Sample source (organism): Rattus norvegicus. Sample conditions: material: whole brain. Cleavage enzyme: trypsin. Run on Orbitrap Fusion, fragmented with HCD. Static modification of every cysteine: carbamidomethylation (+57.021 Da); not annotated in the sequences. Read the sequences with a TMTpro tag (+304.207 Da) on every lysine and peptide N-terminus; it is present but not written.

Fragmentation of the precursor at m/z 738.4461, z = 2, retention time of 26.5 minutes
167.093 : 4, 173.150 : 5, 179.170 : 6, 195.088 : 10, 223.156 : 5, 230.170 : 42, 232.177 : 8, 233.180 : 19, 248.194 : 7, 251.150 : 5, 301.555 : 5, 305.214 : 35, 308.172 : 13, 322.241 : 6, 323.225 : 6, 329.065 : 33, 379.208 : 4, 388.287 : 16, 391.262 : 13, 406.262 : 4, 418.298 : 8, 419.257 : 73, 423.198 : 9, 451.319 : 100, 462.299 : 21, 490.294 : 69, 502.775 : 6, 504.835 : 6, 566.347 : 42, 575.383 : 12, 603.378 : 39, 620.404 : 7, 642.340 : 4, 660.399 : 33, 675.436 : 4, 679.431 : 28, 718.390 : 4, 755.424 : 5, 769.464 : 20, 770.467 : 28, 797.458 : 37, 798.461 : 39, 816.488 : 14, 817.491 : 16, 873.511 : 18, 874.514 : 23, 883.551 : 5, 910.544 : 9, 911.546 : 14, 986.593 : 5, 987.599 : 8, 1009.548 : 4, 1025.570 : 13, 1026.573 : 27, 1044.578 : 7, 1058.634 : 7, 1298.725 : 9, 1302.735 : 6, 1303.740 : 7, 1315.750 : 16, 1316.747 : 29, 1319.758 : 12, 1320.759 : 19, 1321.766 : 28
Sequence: NALGHIDK
How sure: almost certain
Modifications: only the fixed ones; Theoretical neutral mass: 1474.8753 Da; Precursor error: +1.6 ppm; Neutral mass: 1474.878 Da; Residues the ladder does not order: none
Explained peaks: 167.093 = GH-CO internal, 195.088 = GH internal, 223.156 = HI-CO internal, 251.150 = HI internal, 305.214 = intact tag, 308.172 = LGH internal, 379.208 = ALGH internal, 391.262 = a1, 419.257 = b1, 423.198 = GHID internal, 451.319 = y1, 462.299 = a2, 490.294 = b2, 566.347 = y2, 575.383 = a3, 603.378 = b3, 660.399 = b4, 679.431 = y3, 769.464 = a5, 797.458 = b5, 816.488 = y4, 873.511 = y5, 910.544 = b6, 986.593 = y6, 1025.570 = b7